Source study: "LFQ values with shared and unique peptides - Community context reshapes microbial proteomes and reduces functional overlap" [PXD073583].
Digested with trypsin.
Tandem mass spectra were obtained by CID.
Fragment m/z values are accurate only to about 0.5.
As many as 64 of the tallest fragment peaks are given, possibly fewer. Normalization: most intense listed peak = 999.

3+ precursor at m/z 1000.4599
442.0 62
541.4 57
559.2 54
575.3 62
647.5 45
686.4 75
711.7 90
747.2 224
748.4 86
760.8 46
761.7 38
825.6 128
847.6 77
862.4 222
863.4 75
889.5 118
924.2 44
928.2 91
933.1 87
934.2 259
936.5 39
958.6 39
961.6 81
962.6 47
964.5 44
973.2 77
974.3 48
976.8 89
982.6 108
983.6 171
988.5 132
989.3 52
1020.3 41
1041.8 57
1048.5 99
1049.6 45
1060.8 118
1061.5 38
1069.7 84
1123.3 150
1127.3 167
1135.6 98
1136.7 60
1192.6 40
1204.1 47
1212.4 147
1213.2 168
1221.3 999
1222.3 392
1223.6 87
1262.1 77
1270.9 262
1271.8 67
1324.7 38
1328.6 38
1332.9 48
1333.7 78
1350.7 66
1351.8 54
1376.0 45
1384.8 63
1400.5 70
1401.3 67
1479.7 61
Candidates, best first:
1) AESGDVPVYHHTGAVEQSSSVDGDETLGR (prob. 0.99)
Modifications: none
Precursor error: +1.3 ppm
Backbone bonds with an ion: 17 of 28
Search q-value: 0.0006
Measured neutral mass: 2998.358 Da
Ion assignments:
442.0 62 ?
541.4 57 ?
559.2 54 b6
575.3 62 y5
647.5 45 b12^2
686.4 75 ?
711.7 90 b14^2
747.2 224 y7
748.4 86 y7 13C
760.8 46 b15^2
761.7 38 ?
825.6 128 y16^2 or b16^2
847.6 77 ?
862.4 222 y8
863.4 75 y8 13C
889.5 118 b17^2
924.2 44 ?
928.2 91 ?
933.1 87 b18^2
934.2 259 y27^3
936.5 39 ?
958.6 39 ?
961.6 81 y9
962.6 47 y9 13C
964.5 44 ?
973.2 77 y19^2
974.3 48 ?
976.8 89 b19^2 or y28^3
982.6 108 ?
983.6 171 ?
988.5 132 ?
989.3 52 ?
1020.3 41 ?
1041.8 57 ?
1048.5 99 y10
1049.6 45 y10 13C
1060.8 118 b21-H2O^2
1061.5 38 ?
1069.7 84 b21^2
1123.3 150 y21^2
1127.3 167 b22^2
1135.6 98 y11
1136.7 60 y11 13C
1192.6 40 b11
1204.1 47 ?
1212.4 147 ?
1213.2 168 b24^2
1221.3 999 y23^2
1222.3 392 ?
1223.6 87 ?
1262.1 77 ?
1270.9 262 y24^2
1271.8 67 ?
1324.7 38 ?
1328.6 38 ?
1332.9 48 ?
1333.7 78 ?
1350.7 66 ?
1351.8 54 ?
1376.0 45 ?
1384.8 63 b27^2
1400.5 70 ?
1401.3 67 ?
1479.7 61 y14